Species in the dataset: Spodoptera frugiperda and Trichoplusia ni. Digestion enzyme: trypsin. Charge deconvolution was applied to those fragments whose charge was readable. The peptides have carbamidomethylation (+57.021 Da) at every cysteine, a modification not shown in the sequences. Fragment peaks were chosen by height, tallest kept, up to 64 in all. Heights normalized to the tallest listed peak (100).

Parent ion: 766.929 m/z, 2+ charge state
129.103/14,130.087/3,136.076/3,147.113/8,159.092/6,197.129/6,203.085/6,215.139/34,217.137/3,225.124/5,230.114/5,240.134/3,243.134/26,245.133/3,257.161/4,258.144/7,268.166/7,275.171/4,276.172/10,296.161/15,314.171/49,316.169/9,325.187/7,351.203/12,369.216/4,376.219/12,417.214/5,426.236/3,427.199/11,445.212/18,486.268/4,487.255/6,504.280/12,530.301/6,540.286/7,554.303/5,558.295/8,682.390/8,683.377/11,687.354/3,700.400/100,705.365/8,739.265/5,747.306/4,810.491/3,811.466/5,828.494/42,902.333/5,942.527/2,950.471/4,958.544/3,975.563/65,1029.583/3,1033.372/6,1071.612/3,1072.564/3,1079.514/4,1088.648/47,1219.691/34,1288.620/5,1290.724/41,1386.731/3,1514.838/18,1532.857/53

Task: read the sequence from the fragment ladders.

With a charge of 2+, the precursor at m/z 766.929 amounts to 1531.843 Da as a neutral molecule.

y ions read from the C-terminal end; the starting point is water plus a proton (19.018):
y1 147.113: +128.095 = K
y2 275.171: +128.058 = Q
y3 376.219: +101.048 = T
y4 504.280: +128.061 = Q
y6 700.400: +196.120 = perhaps P + V (order unknown)
y7 828.494: +128.094 = K
y8 975.563: +147.069 = F
y9 1088.648: +113.085 = L/I
y10 1219.691: +131.043 = M
y11 1290.724: +71.033 = A
Going from the last y ion to the whole peptide (MH+): 242.13 = perhaps E + L/I, or K + N (order unknown)

b series, reading in from the N-terminus, initial value a proton (1.007):
b2 243.134: +242.127 = perhaps E + L/I, or K + N (order unknown)
b3 314.171: +71.037 = A
b4 445.212: +131.041 = M
b5 558.295: +113.083 = L/I
b6 705.365: +147.070 = F
b ion 1029.583: +324.218 = an unread stretch

Combined: [242.127]AMLFK[196.120]QTQK. These steps give only the mass of each gap. Leu and Ile weigh the same, so both are written L.

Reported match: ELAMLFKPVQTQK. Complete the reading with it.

Gap 242.127 -> EL (242.127)
Gap 196.120 -> PV (196.121)
Calculated mass 1531.843 Da; observed 1531.843 Da.

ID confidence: 99%
Annotated peaks:
| m/z | ion |
|---|---|
| 129.103 | y1-H2O |
| 130.087 | y1-NH3 |
| 147.113 | y1 |
| 197.129 | int. PV |
| 203.085 | int. AM |
| 215.139 | a2 |
| 217.137 | int. ML-CO |
| 225.124 | b2-H2O |
| 230.114 | int. QT |
| 243.134 | b2 |
| 245.133 | int. ML |
| 257.161 | y2-H2O |
| 258.144 | y2-NH3 |
| 275.171 | y2 |
| 276.172 | int. FK |
| 296.161 | b3-H2O |
| 314.171 | b3 |
| 316.169 | int. LAM |
| 325.187 | int. PVQ |
| 376.219 | y3 |
| 417.214 | a4 |
| 426.236 | int. PVQT |
| 427.199 | b4-H2O |
| 445.212 | b4 |
| 486.268 | y4-H2O |
| 487.255 | y4-NH3 |
| 504.280 | y4 |
| 530.301 | a5 |
| 540.286 | b5-H2O |
| 558.295 | b5 |
| 682.390 | y6-H2O |
| 683.377 | y6-NH3 |
| 687.354 | b6-H2O |
| 700.400 | y6 |
| 705.365 | b6 |
| 810.491 | y7-H2O |
| 811.466 | y7-NH3 |
| 828.494 | y7 |
| 958.544 | y8-NH3 |
| 975.563 | y8 |
| 1029.583 | b9 |
| 1071.612 | y9-NH3 |
| 1088.648 | y9 |
| 1219.691 | y10 |
| 1290.724 | y11 |
| 1532.857 | parent |